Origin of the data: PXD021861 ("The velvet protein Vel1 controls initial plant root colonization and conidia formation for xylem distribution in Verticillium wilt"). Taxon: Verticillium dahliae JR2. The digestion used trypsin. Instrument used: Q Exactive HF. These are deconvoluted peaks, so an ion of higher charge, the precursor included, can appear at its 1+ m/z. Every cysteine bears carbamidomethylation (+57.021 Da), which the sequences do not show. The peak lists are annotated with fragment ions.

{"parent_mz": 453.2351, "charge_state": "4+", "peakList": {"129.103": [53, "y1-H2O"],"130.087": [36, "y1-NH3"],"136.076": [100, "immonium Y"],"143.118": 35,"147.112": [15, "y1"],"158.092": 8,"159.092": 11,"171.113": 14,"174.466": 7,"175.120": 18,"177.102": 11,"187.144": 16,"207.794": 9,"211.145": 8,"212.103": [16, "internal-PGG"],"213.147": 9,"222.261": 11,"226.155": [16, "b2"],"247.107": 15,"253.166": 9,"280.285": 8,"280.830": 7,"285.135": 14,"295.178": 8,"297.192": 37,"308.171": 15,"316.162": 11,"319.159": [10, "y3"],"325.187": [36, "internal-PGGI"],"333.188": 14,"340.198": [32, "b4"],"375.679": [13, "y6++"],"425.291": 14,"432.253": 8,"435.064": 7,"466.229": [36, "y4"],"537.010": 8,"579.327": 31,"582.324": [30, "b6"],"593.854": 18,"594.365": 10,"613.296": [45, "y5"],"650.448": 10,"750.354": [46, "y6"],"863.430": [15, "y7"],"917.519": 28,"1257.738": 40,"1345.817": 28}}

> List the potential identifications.
KPGGIEYTTIHFFGDK
Confidence: 99%

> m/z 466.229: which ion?
The ion y4 accounts for m/z 466.229: the last 4 residues (FGDK), charge 1+.